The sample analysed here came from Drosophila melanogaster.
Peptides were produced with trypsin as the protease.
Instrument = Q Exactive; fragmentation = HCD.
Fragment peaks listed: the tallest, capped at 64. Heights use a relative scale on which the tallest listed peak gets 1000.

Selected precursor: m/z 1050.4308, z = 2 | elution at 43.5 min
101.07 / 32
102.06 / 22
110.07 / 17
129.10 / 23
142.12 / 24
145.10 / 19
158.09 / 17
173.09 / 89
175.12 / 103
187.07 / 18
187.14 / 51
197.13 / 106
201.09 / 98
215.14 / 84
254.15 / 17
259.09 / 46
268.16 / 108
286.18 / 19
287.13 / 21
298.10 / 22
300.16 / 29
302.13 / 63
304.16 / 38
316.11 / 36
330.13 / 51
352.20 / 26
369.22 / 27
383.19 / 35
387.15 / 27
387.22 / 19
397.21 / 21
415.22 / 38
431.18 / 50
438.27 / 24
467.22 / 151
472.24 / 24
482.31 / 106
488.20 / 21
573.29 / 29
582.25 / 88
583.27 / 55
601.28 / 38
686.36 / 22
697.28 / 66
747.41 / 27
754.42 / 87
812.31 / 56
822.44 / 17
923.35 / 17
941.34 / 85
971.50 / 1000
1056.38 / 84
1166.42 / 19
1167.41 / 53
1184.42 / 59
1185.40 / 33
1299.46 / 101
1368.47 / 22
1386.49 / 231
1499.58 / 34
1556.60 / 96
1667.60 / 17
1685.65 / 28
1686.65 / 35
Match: ITAEEGLSDQDEDDDYER (almost certain)
PTMs: none
Matched intensity: 62%
Backbone bonds with an ion: 16 of 17
Source protein: Protein 60A (gbb, P27091)
Location: 103-120
Observed mass: 2098.847 Da
Fragment ions: 1386.49 is y11; 467.22 is y3; 268.16 is b3-H2O; 197.13 is b2-H2O; 175.12 is y1; 1299.46 is y10; 201.09 is internal-AE; 1556.60 is y13; 173.09 is internal-TA; 582.25 is y4; 941.34 is y7; 215.14 is b2; 1056.38 is y8; 697.28 is y5; 302.13 is internal-TAE; 1184.42 is y9; 812.31 is y6; 583.27 is b6-H2O; 1167.41 is y9-NH3; 330.13 is internal-AEE; 187.14 is a2; 431.18 is internal-TAEE; 259.09 is internal-EE; 415.22 is b4; 304.16 is y2; 601.28 is b6; 316.11 is internal-EEG; 1686.65 is y14+i; 1499.58 is y12; 101.07 is imm(Q); 300.16 is internal-EGL; 573.29 is a6; 1685.65 is y14; 387.15 is internal-AEEG; 102.06 is imm(E); 1368.47 is y11-H2O; 298.10 is internal-EEG-H2O; 397.21 is b4-H2O; 287.13 is y2-NH3; 1166.42 is y9-H2O; 387.22 is a4; 286.18 is b3; 145.10 is internal-TA-CO; 187.07 is internal-EG; 923.35 is y7-H2O; 158.09 is y1-NH3